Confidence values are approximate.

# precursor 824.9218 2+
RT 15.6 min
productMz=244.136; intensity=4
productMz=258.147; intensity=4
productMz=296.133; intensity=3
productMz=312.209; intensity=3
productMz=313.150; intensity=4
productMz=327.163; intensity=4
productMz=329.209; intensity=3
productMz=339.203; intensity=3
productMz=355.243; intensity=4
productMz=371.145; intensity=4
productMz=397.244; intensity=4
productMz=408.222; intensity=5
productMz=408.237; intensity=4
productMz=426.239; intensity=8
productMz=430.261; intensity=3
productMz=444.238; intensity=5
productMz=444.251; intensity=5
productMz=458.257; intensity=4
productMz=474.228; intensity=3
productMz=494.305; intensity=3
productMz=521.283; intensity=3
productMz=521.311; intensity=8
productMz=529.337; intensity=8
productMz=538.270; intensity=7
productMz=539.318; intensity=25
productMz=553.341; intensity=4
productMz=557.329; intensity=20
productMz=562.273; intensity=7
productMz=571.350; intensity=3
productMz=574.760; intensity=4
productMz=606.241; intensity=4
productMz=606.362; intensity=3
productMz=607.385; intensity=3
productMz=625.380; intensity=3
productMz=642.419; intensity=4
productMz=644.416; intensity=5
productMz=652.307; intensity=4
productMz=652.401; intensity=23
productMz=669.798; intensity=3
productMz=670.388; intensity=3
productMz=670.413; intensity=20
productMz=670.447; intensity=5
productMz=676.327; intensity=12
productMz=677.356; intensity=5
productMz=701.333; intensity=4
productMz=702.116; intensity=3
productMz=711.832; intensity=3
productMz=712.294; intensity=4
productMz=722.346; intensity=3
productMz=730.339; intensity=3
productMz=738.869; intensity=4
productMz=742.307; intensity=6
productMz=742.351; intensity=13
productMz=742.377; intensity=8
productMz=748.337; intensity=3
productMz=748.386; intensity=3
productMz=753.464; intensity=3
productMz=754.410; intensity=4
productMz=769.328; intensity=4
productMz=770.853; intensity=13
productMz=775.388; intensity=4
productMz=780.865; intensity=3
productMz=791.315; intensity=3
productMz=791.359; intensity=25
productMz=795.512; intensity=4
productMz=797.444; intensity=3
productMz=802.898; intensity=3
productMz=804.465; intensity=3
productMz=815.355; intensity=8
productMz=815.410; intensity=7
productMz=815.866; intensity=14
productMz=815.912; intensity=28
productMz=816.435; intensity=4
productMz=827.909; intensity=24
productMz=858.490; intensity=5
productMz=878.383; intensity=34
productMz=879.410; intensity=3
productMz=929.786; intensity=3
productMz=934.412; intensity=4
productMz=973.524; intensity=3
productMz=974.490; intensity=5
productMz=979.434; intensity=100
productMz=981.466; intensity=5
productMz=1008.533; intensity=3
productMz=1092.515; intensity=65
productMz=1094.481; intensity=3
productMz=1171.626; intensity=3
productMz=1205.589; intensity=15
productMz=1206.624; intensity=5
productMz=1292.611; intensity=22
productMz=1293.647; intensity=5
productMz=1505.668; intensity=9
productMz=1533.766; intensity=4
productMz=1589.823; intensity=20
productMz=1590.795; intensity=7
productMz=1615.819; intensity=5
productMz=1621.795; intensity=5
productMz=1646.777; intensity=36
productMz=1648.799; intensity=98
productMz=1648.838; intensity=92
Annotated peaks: b4-H2O (339.203) | b5-H2O (426.239) | b5 (444.251) | a6 (529.337) | b6-H2O (539.318) | b6 (557.329) | a7 (642.419) | b7-H2O (652.401) | b7 (670.413) | y6 (676.327) | y15++ (775.388) | y7 (791.359) | precursor-H2O++ (815.912) | b9 (858.490) | y8 (878.383) | b10 (973.524) | y9 (979.434) | y10 (1092.515) | y11 (1205.589) | y12 (1292.611) | precursor (1648.838)
Ranking:
  VGSLSLITSDADESVR (99%)
Modifications: none | Precursor error: -1.5 ppm | Bond coverage: 8 of 15 | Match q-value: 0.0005 | Observed mass: 1647.829 Da | Residues whose order the peaks leave open: G2-L4, A11-R16

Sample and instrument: Cleavage enzyme: trypsin. MS2 spectra: CID, acquired on autoflex.